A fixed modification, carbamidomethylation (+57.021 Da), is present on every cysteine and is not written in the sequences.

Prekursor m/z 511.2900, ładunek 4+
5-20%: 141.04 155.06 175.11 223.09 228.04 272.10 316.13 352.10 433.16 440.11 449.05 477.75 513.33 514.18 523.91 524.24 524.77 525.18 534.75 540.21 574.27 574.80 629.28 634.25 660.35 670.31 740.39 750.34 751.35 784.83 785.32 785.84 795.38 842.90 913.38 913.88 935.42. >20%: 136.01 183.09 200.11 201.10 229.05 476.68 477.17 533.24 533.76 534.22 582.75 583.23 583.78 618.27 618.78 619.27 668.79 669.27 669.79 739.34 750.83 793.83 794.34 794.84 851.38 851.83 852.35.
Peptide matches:
* NILDSYTAVIGRPELKPR: firm
Modified residues: none
Chemical formula: C91H152N26O27
Calculated monoisotopic mass: 2041.1320 Da
Mass error: -0.6 ppm
Bond coverage: 12 of 17
Protein match: Alpha-glucosidase (Tery_4624, Q10VX8)
Position in protein: 304-321
Neutral mass: 2041.131 Da
Order taken from the database: N1-I2, I10-R12, P13-E14, L15-K16
What each peak is: 175.11 y1; 272.10 y2; 513.33 y4; 739.34 y6; 533.24 y9 2+; 582.75 y10 2+; 618.78 y11 2+; 669.27 y12 2+; 750.83 y13 2+; 793.83 y14 2+; 851.83 y15 2+; 228.04 b2; 200.11 a2; 136.01 immonium Y; 740.39 y6 isotope

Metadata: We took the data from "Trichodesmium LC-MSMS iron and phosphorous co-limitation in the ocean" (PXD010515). Organism of origin: Trichodesmium erythraeum IMS101. Conditions of this sample: strain: IMS101. The digest was prepared with trypsin. Acquisition instrument: Orbitrap Fusion. Fragment tolerance: 0.5 m/z.